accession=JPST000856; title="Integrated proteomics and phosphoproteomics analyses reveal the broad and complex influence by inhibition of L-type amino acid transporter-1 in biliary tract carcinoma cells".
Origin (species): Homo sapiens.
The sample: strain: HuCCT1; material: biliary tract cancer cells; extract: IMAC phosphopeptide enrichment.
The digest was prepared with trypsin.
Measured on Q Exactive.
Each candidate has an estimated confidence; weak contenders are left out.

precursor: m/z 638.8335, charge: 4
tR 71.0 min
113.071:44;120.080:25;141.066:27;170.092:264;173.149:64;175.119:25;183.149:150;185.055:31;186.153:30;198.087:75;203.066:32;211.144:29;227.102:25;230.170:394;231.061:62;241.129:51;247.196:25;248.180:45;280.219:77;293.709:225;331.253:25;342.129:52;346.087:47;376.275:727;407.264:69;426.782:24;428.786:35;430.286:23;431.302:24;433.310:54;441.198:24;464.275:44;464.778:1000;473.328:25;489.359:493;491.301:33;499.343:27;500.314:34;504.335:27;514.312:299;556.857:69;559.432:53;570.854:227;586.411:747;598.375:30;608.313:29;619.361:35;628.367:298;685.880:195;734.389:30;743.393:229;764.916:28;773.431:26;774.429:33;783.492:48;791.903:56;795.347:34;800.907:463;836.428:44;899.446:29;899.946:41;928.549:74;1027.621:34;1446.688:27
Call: [TMT6plex]-K[TMT6plex]PEDVLDDDDAGS[Phospho]APLK[TMT6plex] (confident)
PTMs: a TMT 6/10/11-plex tag on the N-terminus, a TMT 6/10/11-plex tag on K1, phosphorylation on S13 and a TMT 6/10/11-plex tag on K17; Elemental formula: C99[13C]12H182N22[15N]3O40P; Precursor error: +0.9 ppm; Bonds covered: 12 of 16; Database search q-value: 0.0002; From protein: Basigin (BSG, P35613); Taxon: Homo sapiens; Neutral mass: 2551.305 Da
Identified fragments: 183.149: int. PL-28, 203.066: int. DD-28, 211.144: int. PL, 227.102: int. PE, 230.170: whole tag, 231.061: int. DD, 293.709: y3^2+, 342.129: int. PED, 346.087: int. DDD, 376.275: y1, 407.264: b3^2+, 441.198: int. PEDV, 464.778: b4^2+, 489.359: y2, 514.312: b5^2+, 559.432: a1, 570.854: b6^2+, 586.411: y3, 619.361: b7-18^2+, 628.367: b7^2+, 685.880: b8^2+, 734.389: b9-18^2+, 743.393: b9^2+, 783.492: y6-98, 791.903: b10-18^2+, 800.907: b10^2+, 836.428: b11^2+, 899.446: b13-98^2+, 899.946: b13-98^2+ isotope, 928.549: b4, 1027.621: b5